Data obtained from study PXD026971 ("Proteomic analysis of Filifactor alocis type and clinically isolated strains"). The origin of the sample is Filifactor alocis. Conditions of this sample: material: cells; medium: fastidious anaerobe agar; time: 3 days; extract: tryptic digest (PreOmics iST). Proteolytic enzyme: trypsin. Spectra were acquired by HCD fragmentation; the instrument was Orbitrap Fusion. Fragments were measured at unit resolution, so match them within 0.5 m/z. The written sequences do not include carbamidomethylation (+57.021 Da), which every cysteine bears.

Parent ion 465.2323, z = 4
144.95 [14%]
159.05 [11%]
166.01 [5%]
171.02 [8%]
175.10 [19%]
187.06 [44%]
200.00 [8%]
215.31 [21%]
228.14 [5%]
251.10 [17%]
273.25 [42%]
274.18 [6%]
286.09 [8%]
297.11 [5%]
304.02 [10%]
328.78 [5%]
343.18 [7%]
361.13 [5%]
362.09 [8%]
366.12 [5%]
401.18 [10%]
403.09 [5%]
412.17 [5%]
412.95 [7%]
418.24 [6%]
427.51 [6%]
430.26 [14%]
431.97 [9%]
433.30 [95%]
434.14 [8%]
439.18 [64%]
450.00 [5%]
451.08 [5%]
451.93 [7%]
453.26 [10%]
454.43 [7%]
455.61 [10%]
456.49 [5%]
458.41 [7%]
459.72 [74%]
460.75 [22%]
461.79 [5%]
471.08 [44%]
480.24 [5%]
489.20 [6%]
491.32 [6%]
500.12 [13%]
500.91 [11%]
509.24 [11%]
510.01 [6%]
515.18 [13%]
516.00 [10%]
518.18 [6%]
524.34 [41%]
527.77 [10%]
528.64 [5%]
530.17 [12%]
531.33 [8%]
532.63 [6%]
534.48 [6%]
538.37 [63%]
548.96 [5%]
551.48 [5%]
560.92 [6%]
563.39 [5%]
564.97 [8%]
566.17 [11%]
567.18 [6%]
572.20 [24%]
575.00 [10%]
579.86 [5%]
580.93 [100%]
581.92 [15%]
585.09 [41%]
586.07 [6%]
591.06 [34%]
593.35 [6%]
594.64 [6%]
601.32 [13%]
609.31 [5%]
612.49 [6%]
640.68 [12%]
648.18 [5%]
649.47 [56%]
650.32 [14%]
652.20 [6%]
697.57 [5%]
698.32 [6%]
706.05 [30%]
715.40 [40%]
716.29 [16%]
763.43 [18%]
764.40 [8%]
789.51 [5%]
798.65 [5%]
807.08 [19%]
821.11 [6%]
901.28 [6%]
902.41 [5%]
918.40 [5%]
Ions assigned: 175.10 -> y1 +R, 430.26 -> y3 +RV, 273.25 -> y4(2+) +D, 918.40 -> y7 +PFE, 459.72 -> y7(2+), 524.34 -> y8(2+) +E, 580.93 -> y9(2+) +I, 649.47 -> y10(2+) +H, 433.30 -> y10(3+), 763.43 -> y12(2+) +DI, 807.08 -> y13(2+) +S, 538.37 -> y13(3+), 591.06 -> y15(3+) +GT, 144.95 -> b2 +SG, 698.32 -> b7, 471.08 -> b9(2+) or y11(3+), 706.05 -> y11(2+) or b13-H2O(2+)
Putative IDs:
#1 SGTSDIHIEPFEDRVR	0.99
Theoretical neutral mass: 1856.9017 Da | Error: -0.9 ppm | Explained intensity: 45% | Bonds covered: 11 of 15 | Protein match: Type II/IV secretion system protein (HMPREF0389_00426, D6GS70) | Observed mass: 1856.900 Da